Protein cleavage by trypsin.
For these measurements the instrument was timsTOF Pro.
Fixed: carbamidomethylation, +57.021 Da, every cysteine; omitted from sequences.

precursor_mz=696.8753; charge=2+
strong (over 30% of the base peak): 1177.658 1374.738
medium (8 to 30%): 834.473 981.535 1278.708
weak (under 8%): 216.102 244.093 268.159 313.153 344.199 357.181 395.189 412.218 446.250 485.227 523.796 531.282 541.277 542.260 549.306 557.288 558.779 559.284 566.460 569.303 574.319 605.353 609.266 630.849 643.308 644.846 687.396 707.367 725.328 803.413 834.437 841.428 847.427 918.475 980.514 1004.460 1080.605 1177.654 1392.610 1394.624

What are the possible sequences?
NTPVFFIQDAIK [0.99]

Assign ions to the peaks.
{"y10": 1177.658, "y7": 834.473, "y8": 981.535, "y11": 1278.708, "y5": 574.319, "y6": 687.396, "b5-NH3": 542.260, "y9": 1080.605, "b4": 412.218, "y6++": 344.199, "y11-H2O++": 630.849, "b4-NH3": 395.189, "y5-NH3": 557.288, "b2": 216.102, "b3": 313.153, "b5-H2O": 541.277, "b5": 559.284, "internal QD": 244.093}

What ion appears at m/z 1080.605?
The peak at m/z 1080.605 is the ion y9, which here means the last 9 residues (VFFIQDAIK), charge 1+.